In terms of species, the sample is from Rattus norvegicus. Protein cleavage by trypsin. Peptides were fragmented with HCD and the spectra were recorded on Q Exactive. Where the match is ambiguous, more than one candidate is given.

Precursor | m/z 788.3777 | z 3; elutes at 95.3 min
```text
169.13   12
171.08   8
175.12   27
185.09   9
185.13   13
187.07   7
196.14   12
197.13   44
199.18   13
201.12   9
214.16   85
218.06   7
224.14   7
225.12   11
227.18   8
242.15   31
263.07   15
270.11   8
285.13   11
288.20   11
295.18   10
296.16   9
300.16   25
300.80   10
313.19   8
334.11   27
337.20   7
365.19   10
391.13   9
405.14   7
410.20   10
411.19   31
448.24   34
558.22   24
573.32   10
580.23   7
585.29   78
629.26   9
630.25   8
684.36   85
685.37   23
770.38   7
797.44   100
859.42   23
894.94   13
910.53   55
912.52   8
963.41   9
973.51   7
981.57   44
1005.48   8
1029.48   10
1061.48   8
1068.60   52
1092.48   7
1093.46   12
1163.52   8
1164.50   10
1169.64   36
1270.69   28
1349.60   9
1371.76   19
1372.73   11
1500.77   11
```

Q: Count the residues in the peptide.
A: 21 residues long.

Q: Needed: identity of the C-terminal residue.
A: Residue: arginine (R).

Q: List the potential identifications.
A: QIADM(ox)AGC(cam)ETTTSAIIVHC(cam)LR
Assignment confidence: 99%

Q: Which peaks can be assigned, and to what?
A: 175.12 is y1, 288.20 is y2, 448.24 is y3, 585.29 is y4, 684.36 is y5, 797.44 is y6, 910.53 is y7, 981.57 is y8, 1068.60 is y9, 1169.64 is y10, 1270.69 is y11, 1500.77 is y13, 859.42 is y15++, 894.94 is y16++, 1061.48 is y19++, 242.15 is b2, 313.19 is b3, 224.14 is b2-H2O, 225.12 is b2-NH3, 295.18 is b3-H2O, 296.16 is b3-NH3, 410.20 is b4-H2O, 411.19 is b4-NH3, 558.22 is b5-NH3, 629.26 is b6-NH3, 214.16 is a2, 185.13 is int(IA), 187.07 is int(AD), 199.18 is int(II-CO), 218.06 is int(GC(cam)), 227.18 is int(II), 263.07 is int(DM(ox)), 300.16 is int(IAD), 334.11 is int(ADM(ox)), 391.13 is int(C(cam)ET)

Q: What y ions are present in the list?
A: y1, y2, y3, y4, y5, y6, y7, y8, y9, y10, y11, y13, y15, y16 and y19.

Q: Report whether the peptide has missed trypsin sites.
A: Zero missed sites.